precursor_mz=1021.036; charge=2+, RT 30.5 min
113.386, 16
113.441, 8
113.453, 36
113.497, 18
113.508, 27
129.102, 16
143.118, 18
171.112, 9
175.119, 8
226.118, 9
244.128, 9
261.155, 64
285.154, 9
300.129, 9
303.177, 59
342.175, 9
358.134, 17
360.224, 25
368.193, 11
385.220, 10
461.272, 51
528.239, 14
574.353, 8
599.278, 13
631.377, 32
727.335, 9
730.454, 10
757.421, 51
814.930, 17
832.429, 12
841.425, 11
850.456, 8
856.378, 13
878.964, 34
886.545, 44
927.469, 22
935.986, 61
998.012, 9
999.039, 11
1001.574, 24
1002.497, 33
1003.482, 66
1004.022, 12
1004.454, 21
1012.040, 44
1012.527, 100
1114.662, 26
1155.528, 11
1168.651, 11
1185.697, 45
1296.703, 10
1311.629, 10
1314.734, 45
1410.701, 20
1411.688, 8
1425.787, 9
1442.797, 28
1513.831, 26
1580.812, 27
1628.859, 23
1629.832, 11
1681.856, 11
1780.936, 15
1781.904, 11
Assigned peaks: y2 +NK = 261.16, y3 +V = 360.22, y4 +T = 461.27, y5 +I = 574.35, y6 +G = 631.38, y7 +V = 730.45, y8 +R = 886.55, y9 +D = 1001.57, y10 +L = 1114.66, y11 +A = 1185.70, y12 +E = 1314.73, y13 +Q = 1442.80, y14 +A = 1513.83, y14++ = 757.42, y15 +D = 1628.86, y15++ = 814.93, y16++ +A = 850.46, y17++ +G = 878.96, y18++ +N = 935.99, b2 +GI = 171.11, b3 +N = 285.15, b4 +G = 342.18, b6 +AD = 528.24, b7 +A = 599.28, b8 +Q = 727.34, b9 +E = 856.38, b12 +ALD = 1155.53, b13 +R = 1311.63, b14 +V = 1410.70, b16 +GI = 1580.81, b17 +T = 1681.86, b17++ = 841.43, b18 +V = 1780.94, y1-H2O = 129.10, y2-NH3 = 244.13, y13-NH3 = 1425.79, y18-NH3++ = 927.47, b17-H2O++ = 832.43, a2 = 143.12, parent-H2O++ = 1012.04, parent-NH3++ = 1012.53, int. NGAD = 358.13, int. LDR = 385.22
Interpretation: GINGADAQEALDRVGITVNK
Probability correct: 99%
Mods: none; Elemental formula: C85H145N27O31; Calculated mass: 2040.0600 Da; Bond coverage: 17 of 19; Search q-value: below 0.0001; Protein match: Serine hydroxymethyltransferase (glyA, B2UM06); Measured neutral mass: 2040.057 Da; Residues whose order the peaks leave open: G1-I2, N19-K20

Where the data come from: The sample material stems from Akkermansia muciniphila ATCC BAA-835. The protease used was trypsin. The peptide ions were fragmented by HCD; the mass spectrometer was Orbitrap Exploris 480.